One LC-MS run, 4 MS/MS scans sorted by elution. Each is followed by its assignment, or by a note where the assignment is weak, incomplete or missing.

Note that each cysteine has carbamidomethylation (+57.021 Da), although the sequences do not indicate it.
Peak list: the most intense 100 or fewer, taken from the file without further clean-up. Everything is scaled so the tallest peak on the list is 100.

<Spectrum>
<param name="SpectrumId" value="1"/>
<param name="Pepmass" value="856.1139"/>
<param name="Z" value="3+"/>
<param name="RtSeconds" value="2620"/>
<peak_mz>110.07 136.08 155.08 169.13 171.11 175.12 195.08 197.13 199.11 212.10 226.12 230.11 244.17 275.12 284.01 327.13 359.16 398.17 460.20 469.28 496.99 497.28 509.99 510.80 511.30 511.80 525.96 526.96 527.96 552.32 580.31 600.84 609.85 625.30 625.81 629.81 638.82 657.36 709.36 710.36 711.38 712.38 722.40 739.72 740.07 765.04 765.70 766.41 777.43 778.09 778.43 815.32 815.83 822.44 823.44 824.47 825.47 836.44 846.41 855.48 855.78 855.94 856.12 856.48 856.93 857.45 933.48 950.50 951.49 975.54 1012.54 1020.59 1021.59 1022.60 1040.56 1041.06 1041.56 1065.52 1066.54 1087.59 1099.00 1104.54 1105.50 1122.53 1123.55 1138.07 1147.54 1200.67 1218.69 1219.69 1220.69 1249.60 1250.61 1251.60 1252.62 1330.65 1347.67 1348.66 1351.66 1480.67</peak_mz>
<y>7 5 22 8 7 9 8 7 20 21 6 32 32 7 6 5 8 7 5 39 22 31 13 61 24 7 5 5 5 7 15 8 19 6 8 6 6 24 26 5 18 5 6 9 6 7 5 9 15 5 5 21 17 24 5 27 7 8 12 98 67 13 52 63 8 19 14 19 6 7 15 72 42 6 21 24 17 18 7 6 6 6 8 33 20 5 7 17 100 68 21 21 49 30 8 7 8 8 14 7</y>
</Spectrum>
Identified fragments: 244.17 (y2); 469.28 (y5); 711.38 (y7); 824.47 (y8); 1020.59 (y10); 510.80 (y10++); 1218.69 (y12); 609.85 (y12++); 722.40 (y15++); 766.41 (y23+++); 212.10 (b2); 580.31 (b6); 709.36 (b7); 822.44 (b8); 950.50 (b9); 1065.52 (b10); 1347.67 (b14); 552.32 (y11-H2O++); 1200.67 (y12-H2O); 600.84 (y12-H2O++); 195.08 (b2-NH3); 1104.54 (b11-H2O); 855.78 (precursor+++); 155.08 (internal PG); 169.13 (internal PV-CO); 171.11 (internal PT-CO); 197.13 (internal PV); 199.11 (internal PT); 226.12 (internal QP); 327.13 (internal DGPG); 398.17 (internal QDGP); 511.30 (y10++ isotope); 511.80 (y10++ 2nd isotope); 710.36 (b7 isotope); 823.44 (b8 isotope); 825.47 (y8 isotope); 856.12 (precursor+++ isotope); 951.49 (b9 isotope); 1021.59 (y10 isotope); 1022.60 (y10 2nd isotope); 1219.69 (y12 isotope); 1220.69 (y12 2nd isotope); 1348.66 (b14 isotope)
Top candidate: NPGPTLELQDGPGAPTPVLNQPGAPK with an M+1 precursor
Estimated confidence: probable, 90%
Modifications: none; Protein's organism: Homo sapiens; Measured neutral mass: 2565.320 Da (M+1 peak)

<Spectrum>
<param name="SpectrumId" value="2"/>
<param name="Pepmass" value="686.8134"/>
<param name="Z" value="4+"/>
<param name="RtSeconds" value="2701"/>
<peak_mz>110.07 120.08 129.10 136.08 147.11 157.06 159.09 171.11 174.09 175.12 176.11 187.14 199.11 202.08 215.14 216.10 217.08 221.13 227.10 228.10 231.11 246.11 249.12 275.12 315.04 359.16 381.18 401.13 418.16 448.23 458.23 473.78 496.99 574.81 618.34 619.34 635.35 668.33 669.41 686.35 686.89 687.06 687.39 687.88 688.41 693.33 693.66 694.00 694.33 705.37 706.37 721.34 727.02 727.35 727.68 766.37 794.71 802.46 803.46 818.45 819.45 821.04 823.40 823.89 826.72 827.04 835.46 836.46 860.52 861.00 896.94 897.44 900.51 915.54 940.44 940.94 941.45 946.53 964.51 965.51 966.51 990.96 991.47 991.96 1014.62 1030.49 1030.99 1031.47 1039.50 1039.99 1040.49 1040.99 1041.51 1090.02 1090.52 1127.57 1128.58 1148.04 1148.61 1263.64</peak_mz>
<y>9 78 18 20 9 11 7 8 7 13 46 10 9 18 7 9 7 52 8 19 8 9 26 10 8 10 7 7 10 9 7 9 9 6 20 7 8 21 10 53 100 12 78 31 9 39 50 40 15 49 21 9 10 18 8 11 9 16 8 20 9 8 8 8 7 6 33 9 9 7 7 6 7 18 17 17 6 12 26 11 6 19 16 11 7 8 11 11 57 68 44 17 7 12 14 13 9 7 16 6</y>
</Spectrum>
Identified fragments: 175.12 (y1); 448.23 (y3); 618.34 (y5); 705.37 (y6); 818.45 (y7); 473.78 (y8++); 1148.61 (y10); 574.81 (y10++); 1263.64 (y11); 766.37 (y13++); 823.40 (y14++); 896.94 (y15++); 940.44 (y16++); 990.96 (y17++); 1039.50 (y18++); 693.33 (y18+++); 1090.02 (y19++); 727.02 (y19+++); 249.12 (b2); 1030.49 (y18-H2O++); 231.11 (b2-H2O); 221.13 (a2); 171.11 (internal GL); 199.11 (internal TP); 217.08 (internal TN(deam)); 110.07 (immonium H); 120.08 (immonium F); 159.09 (immonium W); 619.34 (y5 isotope); 693.66 (y18+++ isotope); 694.00 (y18+++ 2nd isotope); 694.33 (y18+++ 3rd isotope); 706.37 (y6 isotope); 727.35 (y19+++ isotope); 727.68 (y19+++ 2nd isotope); 819.45 (y7 isotope); 823.89 (y14++ isotope); 897.44 (y15++ isotope); 940.94 (y16++ isotope); 941.45 (y16++ 2nd isotope); 991.47 (y17++ isotope); 1030.99 (y18-H2O++ isotope); 1039.99 (y18++ isotope); 1040.49 (y18++ 2nd isotope); 1040.99 (y18++ 3rd isotope); 1090.52 (y19++ isotope)
Top candidate: FTN(deam)SDTPTSFNHMDSDKLSGLWSR
Estimated confidence: likely, 75%
Alternative assignments: FTNSDTPTSFNHMDSDKLSGLWSR with an M+1 precursor - unlikely, 20%
Protein's organism: Homo sapiens; Measured neutral mass: 2743.224 Da

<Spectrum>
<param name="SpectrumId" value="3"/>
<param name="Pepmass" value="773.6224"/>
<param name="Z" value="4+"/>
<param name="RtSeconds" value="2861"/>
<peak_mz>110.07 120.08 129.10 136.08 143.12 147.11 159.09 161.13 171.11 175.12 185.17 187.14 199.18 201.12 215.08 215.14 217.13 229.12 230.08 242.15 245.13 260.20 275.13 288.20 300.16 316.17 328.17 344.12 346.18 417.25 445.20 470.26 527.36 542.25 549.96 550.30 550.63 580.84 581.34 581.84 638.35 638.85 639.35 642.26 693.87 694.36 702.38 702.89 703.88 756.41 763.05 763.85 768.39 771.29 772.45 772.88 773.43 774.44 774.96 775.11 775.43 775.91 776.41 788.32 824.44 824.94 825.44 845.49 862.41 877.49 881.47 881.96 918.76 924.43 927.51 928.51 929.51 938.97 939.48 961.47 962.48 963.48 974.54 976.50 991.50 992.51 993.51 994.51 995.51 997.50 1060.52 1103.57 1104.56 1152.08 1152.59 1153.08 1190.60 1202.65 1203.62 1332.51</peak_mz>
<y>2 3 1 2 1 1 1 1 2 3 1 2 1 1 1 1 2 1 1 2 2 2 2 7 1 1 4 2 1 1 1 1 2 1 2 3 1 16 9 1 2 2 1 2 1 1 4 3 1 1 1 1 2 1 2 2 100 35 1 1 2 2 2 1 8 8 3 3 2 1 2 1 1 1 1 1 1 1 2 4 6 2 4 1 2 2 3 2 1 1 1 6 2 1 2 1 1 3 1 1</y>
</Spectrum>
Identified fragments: 175.12 (y1); 580.84 (y10++); 638.35 (y11++); 702.38 (y12++); 775.91 (y13++); 824.44 (y14++); 549.96 (y14+++); 881.47 (y15++); 938.97 (y16++); 1152.08 (y20++); 768.39 (y20+++); 230.08 (b3); 344.12 (b4); 788.32 (b8); 693.87 (y12-NH3++); 642.26 (b7-NH3); 771.29 (b8-NH3); 316.17 (internal PFA); 542.25 (internal PSELD); 110.07 (immonium H); 120.08 (immonium F); 550.30 (y14+++ isotope); 550.63 (y14+++ 2nd isotope); 581.34 (y10++ isotope); 581.84 (y10++ 2nd isotope); 638.85 (y11++ isotope); 639.35 (y11++ 2nd isotope); 776.41 (y13++ isotope); 824.94 (y14++ isotope); 825.44 (y14++ 2nd isotope); 881.96 (y15++ isotope); 939.48 (y16++ isotope)
Top candidate: DGGNPFAEPSELDNPFQDPAVIQHRPSR with an M+1 precursor
Estimated confidence: probable, 90%
Modifications: none; Protein's organism: Homo sapiens; Measured neutral mass: 3090.460 Da (M+1 peak)

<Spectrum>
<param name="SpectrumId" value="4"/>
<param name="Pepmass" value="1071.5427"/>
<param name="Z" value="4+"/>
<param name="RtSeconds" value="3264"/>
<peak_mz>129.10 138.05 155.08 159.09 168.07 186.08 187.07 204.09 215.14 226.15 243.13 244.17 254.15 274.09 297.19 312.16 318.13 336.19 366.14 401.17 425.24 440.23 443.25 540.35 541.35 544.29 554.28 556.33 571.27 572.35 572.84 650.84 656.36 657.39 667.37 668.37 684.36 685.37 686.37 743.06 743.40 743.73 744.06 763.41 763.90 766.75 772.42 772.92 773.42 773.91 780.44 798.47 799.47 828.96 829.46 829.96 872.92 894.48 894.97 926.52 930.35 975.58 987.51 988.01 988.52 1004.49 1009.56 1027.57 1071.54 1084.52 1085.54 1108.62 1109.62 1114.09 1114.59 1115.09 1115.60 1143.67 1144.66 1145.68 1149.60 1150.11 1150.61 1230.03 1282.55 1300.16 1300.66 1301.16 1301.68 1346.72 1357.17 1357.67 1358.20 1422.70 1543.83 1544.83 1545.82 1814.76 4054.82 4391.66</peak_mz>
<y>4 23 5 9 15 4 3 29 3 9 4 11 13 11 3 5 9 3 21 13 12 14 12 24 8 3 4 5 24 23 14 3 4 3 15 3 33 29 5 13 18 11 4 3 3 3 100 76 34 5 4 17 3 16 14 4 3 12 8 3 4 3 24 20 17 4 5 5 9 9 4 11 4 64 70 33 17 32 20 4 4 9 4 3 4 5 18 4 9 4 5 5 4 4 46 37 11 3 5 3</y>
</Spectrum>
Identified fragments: 244.17 (y2); 540.35 (y5); 975.58 (y9); 1143.67 (y11); 1543.83 (y15); 772.42 (y15++); 828.96 (y16++); 894.48 (y17++); 987.51 (y18++); 1114.09 (y21++); 743.06 (y21+++); 1149.60 (y22++); 766.75 (y22+++); 1300.16 (y25++); 1357.17 (y26++); 443.25 (b4); 556.33 (b5); 685.37 (b6); 798.47 (b7); 926.52 (b8); 1027.57 (b9); 129.10 (y1-H2O); 226.15 (y2-H2O); 763.41 (y15-H2O++); 425.24 (b4-H2O); 667.37 (b6-H2O); 780.44 (b7-H2O); 1009.56 (b9-H2O); 1108.62 (b10-H2O); 657.39 (a6); 155.08 (internal PG); 187.07 (internal GE); 215.14 (internal LT); 243.13 (internal LE); 254.15 (internal PGV); 297.19 (internal PAK); 318.13 (internal WM); 401.17 (internal PTSD); 440.23 (internal PGVW); 571.27 (internal PGVWM); 684.36 (internal PGVWMI); 159.09 (immonium W); 541.35 (y5 isotope); 668.37 (b6-H2O isotope); 686.37 (b6 isotope); 743.40 (y21+++ isotope); 743.73 (y21+++ 2nd isotope); 744.06 (y21+++ 3rd isotope); 772.92 (y15++ isotope); 773.42 (y15++ 2nd isotope); 773.91 (y15++ 3rd isotope); 799.47 (b7 isotope); 829.46 (y16++ isotope); 829.96 (y16++ 2nd isotope); 988.01 (y18++ isotope); 988.52 (y18++ 2nd isotope); 1109.62 (b10-H2O isotope); 1114.59 (y21++ isotope); 1115.09 (y21++ 2nd isotope); 1115.60 (y21++ 3rd isotope); 1150.11 (y22++ isotope); 1150.61 (y22++ 2nd isotope); 1300.66 (y25++ isotope); 1301.16 (y25++ 2nd isotope); 1357.67 (y26++ isotope); 1544.83 (y15 isotope); 1545.82 (y15 2nd isotope)
Top candidate: LDLTLEIQTVGEQENGDEAPGVWMIPTSDPAANLHPAKPK with an M+1 precursor
Estimated confidence: probable, 90%
Modifications: none; Protein's organism: Homo sapiens; Measured neutral mass: 4282.142 Da (M+1 peak)

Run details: The analysed material came from Homo sapiens. Protease for the digest: trypsin. The method of fragmentation was HCD.